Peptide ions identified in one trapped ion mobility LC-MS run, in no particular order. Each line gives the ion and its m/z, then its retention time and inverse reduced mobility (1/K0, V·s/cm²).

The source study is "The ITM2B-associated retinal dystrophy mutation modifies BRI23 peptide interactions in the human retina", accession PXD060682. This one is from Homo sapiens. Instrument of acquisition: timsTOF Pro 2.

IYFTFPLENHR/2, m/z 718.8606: 35.4 min, 1/K0 1.017
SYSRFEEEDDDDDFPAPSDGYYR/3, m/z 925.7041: 26.3 min, 1/K0 0.973
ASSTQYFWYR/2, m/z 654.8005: 29.8 min, 1/K0 0.947
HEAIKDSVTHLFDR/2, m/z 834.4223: 23.3 min, 1/K0 1.111
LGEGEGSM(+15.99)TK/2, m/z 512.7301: 5.1 min, 1/K0 0.822
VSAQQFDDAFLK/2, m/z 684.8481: 32.2 min, 1/K0 0.992
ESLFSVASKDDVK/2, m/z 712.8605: 22.5 min, 1/K0 1.031
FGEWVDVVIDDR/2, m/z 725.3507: 39.2 min, 1/K0 1.000
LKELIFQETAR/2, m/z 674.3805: 23.8 min, 1/K0 0.985
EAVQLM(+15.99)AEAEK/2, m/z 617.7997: 20.2 min, 1/K0 0.948
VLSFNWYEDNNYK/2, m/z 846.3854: 35.0 min, 1/K0 1.093
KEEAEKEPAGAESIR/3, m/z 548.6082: 7.5 min, 1/K0 0.859
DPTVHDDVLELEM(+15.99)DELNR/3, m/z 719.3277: 37.2 min, 1/K0 0.967
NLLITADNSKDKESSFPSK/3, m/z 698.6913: 18.9 min, 1/K0 0.965
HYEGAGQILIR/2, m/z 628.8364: 18.5 min, 1/K0 0.942
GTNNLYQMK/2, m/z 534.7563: 13.9 min, 1/K0 0.866
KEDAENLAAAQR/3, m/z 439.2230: 8.7 min, 1/K0 0.753
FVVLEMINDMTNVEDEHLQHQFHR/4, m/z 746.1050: 41.9 min, 1/K0 0.954
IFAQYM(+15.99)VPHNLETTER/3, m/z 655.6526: 30.3 min, 1/K0 0.879
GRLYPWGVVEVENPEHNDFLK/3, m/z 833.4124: 34.8 min, 1/K0 1.109
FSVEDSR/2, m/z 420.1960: 11.0 min, 1/K0 0.781
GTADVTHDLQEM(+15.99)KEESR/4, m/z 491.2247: 11.7 min, 1/K0 0.801
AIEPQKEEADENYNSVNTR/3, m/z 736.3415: 12.0 min, 1/K0 0.978
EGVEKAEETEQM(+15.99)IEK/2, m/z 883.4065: 15.8 min, 1/K0 1.143
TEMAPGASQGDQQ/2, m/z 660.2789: 8.6 min, 1/K0 0.926
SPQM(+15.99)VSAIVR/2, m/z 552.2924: 22.1 min, 1/K0 0.872
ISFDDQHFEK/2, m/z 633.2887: 18.7 min, 1/K0 0.956
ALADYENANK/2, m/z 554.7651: 11.2 min, 1/K0 0.852
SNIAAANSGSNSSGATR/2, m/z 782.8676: 6.5 min, 1/K0 0.994
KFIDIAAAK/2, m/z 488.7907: 18.0 min, 1/K0 0.848
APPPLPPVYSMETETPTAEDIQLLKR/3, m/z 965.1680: 38.3 min, 1/K0 1.164
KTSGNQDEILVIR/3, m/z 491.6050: 20.8 min, 1/K0 0.794
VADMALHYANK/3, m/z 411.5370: 14.9 min, 1/K0 0.779
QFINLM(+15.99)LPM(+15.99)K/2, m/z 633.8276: 40.0 min, 1/K0 0.940
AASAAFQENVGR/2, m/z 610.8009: 13.2 min, 1/K0 0.894
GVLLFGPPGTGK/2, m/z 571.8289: 32.8 min, 1/K0 0.908
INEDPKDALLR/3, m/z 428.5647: 18.2 min, 1/K0 0.761
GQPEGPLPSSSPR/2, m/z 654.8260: 12.8 min, 1/K0 0.928
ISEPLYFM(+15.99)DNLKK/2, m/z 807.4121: 34.1 min, 1/K0 1.092
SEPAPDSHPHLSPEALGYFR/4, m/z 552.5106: 29.2 min, 1/K0 0.868
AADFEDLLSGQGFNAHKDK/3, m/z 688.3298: 32.9 min, 1/K0 0.909